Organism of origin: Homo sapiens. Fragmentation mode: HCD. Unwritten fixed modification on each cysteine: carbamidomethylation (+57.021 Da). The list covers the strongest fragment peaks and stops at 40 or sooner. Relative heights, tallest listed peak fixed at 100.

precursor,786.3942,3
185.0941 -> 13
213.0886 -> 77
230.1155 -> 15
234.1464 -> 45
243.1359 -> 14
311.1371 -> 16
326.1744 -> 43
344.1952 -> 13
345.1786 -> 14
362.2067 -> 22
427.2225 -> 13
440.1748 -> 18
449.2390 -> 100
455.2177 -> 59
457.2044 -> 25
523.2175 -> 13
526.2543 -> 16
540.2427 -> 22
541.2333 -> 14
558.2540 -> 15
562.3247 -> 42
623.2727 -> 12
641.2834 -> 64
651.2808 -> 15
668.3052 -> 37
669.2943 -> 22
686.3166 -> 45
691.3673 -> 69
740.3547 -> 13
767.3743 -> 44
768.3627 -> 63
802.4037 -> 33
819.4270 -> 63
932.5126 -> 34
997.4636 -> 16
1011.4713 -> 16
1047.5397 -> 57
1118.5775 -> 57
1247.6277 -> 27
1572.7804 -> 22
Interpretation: QGAAETQVPDLEADLQELSQSK (confidence 99%)
Mods: none
Chemical formula: C98H161N27O40
Precursor error: +9.1 ppm
Bond coverage: 15 of 21
Source protein: X antigen family member 3 (XAGE3, Q8WTP9)
Measured neutral mass: 2356.161 Da
Ions assigned: int(PD-CO) 185.0941, int(PD) 213.0886, int(TQ) 230.1155, y2 234.1464, int(LE) 243.1359, b4-NH3 311.1371, int(PDL) 326.1744, y3-H2O 344.1952, y3-NH3 345.1786, y3 362.2067, y4 449.2390, int(PDLE) 455.2177, b5 457.2044, int(PDLEA) 526.2543, b6-H2O 540.2427, b6-NH3 541.2333, b6 558.2540, y5 562.3247, int(PDLEAD) 641.2834, b7-H2O 668.3052, b7-NH3 669.2943, b7 686.3166, y6 691.3673, b8-H2O 767.3743, b8-NH3 768.3627, y7-NH3 802.4037, y7 819.4270, y8 932.5126, b10 997.4636, y9 1047.5397, y10 1118.5775, y11 1247.6277, y14 1572.7804